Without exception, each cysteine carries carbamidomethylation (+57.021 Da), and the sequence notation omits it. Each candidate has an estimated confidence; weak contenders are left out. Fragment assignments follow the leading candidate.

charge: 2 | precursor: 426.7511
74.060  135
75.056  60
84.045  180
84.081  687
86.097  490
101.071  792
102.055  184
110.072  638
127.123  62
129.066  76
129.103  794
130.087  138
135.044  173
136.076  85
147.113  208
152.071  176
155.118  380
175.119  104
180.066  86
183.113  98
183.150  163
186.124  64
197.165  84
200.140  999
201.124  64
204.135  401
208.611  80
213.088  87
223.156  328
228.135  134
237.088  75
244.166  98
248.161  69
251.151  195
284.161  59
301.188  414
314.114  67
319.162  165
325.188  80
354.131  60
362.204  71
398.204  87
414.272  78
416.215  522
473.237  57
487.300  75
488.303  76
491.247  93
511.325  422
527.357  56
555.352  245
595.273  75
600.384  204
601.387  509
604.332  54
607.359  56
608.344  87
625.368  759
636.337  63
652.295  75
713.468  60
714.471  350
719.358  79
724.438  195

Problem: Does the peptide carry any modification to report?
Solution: Yes. To be listed: phosphorylation on S5.

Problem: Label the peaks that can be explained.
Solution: 147.113 -> y1 +K | 200.140 -> b2 +KA | 129.103 -> y1-H2O | 130.087 -> y1-NH3 | 636.337 -> y5-NH3 | 183.113 -> b2-NH3 | 248.161 -> b5-H3PO4^2 | 84.081 -> immonium K-NH3 | 86.097 -> immonium L/I

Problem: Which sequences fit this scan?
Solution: KAILS(ph)IK [firm, 98%]